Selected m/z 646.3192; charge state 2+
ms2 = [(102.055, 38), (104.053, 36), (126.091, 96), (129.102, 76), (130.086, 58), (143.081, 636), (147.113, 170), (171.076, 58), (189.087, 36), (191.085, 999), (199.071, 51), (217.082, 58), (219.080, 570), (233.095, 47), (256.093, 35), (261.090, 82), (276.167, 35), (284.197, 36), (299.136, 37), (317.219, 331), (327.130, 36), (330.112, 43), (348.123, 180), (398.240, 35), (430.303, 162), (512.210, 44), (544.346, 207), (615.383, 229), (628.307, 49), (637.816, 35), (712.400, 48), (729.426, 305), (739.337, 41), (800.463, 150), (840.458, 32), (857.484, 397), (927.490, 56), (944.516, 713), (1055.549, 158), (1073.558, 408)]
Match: SMESGANANLK(ac)K [90%]
Elemental formula: C52H90N16O20S
Calculated monoisotopic mass: 1290.6238 Da
Precursor error: +0.0 ppm
Cleavages seen: 10 of 11
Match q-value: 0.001
Protein match: MotA/TolQ/ExbB proton channel family protein (CLI71_07610, A0A0H5B5E1)
Organism: Prevotella intermedia
Measured neutral mass: 1290.624 Da
Peak identities:
m/z 102.055: immonium E
m/z 104.053: immonium M
m/z 126.091: immonium K(ac)-NH3
m/z 129.102: y1-H2O+
m/z 130.086: y1-NH3+
m/z 147.113: y1+
m/z 189.087: internal ES-CO
m/z 191.085: a2+
m/z 199.071: internal ES-H2O
m/z 217.082: internal ES
m/z 219.080: b2+
m/z 233.095: internal ME-CO
m/z 261.090: internal ME
m/z 284.197: internal LK(ac)
m/z 317.219: y2+
m/z 330.112: b3-H2O+
m/z 348.123: b3+
m/z 398.240: internal NLK(ac)
m/z 430.303: y3+
m/z 544.346: y4+
m/z 615.383: y5+
m/z 712.400: y6-NH3+
m/z 729.426: y6+
m/z 800.463: y7+
m/z 840.458: y8-NH3+
m/z 857.484: y8+
m/z 927.490: y9-NH3+
m/z 944.516: y9+
m/z 1055.549: y10-H2O+
m/z 1073.558: y10+

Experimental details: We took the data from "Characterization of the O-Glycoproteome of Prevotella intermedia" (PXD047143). Species: Prevotella intermedia ATCC 25611 = DSM 20706. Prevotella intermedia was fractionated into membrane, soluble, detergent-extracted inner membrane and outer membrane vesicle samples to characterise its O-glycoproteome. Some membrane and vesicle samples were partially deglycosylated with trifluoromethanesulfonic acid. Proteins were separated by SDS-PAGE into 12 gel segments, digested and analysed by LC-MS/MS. Enzyme used for proteolysis: trypsin. Recorded on Orbitrap Fusion Lumos.